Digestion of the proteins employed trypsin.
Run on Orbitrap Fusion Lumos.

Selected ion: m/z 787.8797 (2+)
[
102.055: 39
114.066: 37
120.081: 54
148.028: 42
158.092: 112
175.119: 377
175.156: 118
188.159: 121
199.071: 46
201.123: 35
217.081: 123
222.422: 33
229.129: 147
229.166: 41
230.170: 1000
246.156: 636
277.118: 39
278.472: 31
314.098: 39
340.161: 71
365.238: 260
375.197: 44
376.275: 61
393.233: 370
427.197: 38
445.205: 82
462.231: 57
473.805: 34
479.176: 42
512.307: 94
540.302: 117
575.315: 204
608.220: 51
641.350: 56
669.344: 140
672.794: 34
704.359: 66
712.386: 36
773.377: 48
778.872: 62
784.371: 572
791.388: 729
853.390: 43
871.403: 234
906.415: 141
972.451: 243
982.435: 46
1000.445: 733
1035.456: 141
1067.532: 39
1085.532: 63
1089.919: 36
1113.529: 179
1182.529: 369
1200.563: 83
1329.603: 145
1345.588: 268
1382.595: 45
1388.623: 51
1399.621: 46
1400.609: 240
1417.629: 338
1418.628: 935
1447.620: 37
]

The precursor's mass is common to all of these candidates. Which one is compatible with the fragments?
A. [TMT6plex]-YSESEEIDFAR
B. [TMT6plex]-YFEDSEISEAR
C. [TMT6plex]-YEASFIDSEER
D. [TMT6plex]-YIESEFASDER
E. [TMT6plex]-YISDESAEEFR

B; [TMT6plex]-YFEDSEISEAR.

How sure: almost certain, 99%
Fragment ions: 102.055 -> E immonium, 120.081 -> F immonium, 158.092 -> y1-NH3, 175.119 -> y1, 199.071 -> SE-H2O internal, 201.123 -> IS internal, 217.081 -> SE internal, 229.129 -> y2-NH3, 230.170 -> intact tag, 246.156 -> y2, 277.118 -> FE internal, 365.238 -> a1, 375.197 -> y3, 393.233 -> b1, 445.205 -> y4-NH3, 462.231 -> y4, 479.176 -> FEDS internal, 512.307 -> a2, 540.302 -> b2, 575.315 -> y5, 641.350 -> a3, 669.344 -> b3, 704.359 -> y6, 773.377 -> y7-H2O, 778.872 -> parent-H2O++, 784.371 -> b4, 791.388 -> y7, 853.390 -> b5-H2O, 871.403 -> b5, 906.415 -> y8, 972.451 -> a6, 982.435 -> b6-H2O, 1000.445 -> b6, 1035.456 -> y9, 1085.532 -> a7, 1113.529 -> b7, 1182.529 -> y10, 1200.563 -> b8, 1329.603 -> b9